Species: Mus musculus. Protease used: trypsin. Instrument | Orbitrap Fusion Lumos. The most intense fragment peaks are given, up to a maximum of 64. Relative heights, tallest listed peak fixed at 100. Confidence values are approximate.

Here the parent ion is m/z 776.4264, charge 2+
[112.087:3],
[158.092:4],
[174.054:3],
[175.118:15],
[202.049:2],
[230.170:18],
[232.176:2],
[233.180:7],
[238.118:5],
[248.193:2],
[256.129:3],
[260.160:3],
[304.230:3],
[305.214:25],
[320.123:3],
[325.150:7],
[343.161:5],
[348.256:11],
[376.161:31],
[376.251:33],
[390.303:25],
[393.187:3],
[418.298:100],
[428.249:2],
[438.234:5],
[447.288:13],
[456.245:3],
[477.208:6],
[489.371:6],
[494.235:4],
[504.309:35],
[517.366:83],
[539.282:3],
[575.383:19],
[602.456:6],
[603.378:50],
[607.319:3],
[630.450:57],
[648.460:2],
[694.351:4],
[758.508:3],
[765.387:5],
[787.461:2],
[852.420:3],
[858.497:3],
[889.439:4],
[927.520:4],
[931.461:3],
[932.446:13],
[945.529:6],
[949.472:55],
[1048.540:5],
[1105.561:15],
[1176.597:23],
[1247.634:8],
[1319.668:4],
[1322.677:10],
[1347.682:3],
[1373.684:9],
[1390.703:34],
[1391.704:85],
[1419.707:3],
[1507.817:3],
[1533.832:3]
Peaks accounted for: immonium R-NH3 (112.09), y1-NH3 (158.09), y1 (175.12), internal-PSA-H2O (238.12), internal-PSA (256.13), intact tag (305.21), internal-PSAS (343.16), a1 (348.26), y2-NH3 (376.16), b1 (376.25), y2 (393.19), b2 (447.29), internal-PSASI (456.25), y3-NH3 (477.21), y3 (494.24), b3 (504.31), a4 (575.38), b4 (603.38), y4 (607.32), y5 (694.35), y6 (765.39), b6 (787.46), y7 (852.42), b7 (858.50), b8-H2O (927.52), y8-H2O (931.46), y8-NH3 (932.45), b8 (945.53), y8 (949.47), y9 (1048.54), y10 (1105.56), y11 (1176.60)
Likeliest peptide: (tmtpro)-AAGVPSASITW(diox)R (probable, 90%)
Elemental formula: C62[13C]7H111N17[15N]2O21; Monoisotopic mass: 1550.8377 Da; Intensity explained: 45%; Bond coverage: 11 of 11; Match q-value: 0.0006; Organism: Mus musculus; Measured neutral mass: 1550.838 Da